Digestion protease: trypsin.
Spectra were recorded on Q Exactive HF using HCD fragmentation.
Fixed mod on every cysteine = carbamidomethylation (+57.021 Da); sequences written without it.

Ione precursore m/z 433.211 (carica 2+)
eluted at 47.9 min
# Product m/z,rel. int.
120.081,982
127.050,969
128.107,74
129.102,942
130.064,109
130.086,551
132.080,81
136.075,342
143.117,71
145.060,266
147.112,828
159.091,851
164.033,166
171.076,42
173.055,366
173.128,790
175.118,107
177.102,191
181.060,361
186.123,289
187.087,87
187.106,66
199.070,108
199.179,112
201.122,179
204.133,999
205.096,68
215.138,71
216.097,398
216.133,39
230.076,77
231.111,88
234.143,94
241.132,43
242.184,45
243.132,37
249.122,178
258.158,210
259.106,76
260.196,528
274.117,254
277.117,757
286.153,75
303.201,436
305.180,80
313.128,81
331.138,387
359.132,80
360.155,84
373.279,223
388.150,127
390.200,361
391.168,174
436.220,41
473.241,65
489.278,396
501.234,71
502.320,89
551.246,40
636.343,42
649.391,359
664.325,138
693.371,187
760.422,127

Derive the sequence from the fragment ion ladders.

The neutral mass is 864.407 Da for the 2+ precursor at m/z 433.211.

y ions: C-terminus first, starting mass water plus a proton (19.018):
y1 147.112: +128.094 = K
y2 204.133: +57.021 = G
y3 303.201: +99.068 = V
y4 489.278: +186.077 = W
y5 636.343: +147.065 = F
y6 693.371: +57.028 = G
Remainder from the last y ion to MH+: 172.04 = a gap (could be D + G, in either order)

b fragments, read from the N-terminus, starting with one proton (1.007):
b2 173.055: +172.048 = a gap (could be D + G, in either order)
b3 230.076: +57.021 = G

Partial sequence: <gap 172.048>GFWVGK.

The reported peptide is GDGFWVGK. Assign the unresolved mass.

GD weighs 172.048, for the gap of 172.048.
The peptide's calculated mass is 864.413 Da.

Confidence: 0.99
Labelled peaks: 147.112 -> y1; 204.133 -> y2; 303.201 -> y3; 489.278 -> y4; 636.343 -> y5; 693.371 -> y6; 173.055 -> b2; 230.076 -> b3; 129.102 -> y1-H2O; 130.086 -> y1-NH3; 186.123 -> y2-H2O; 187.106 -> y2-NH3; 359.132 -> b4-H2O; 145.060 -> a2; 120.081 -> imm(F); 159.091 -> imm(W)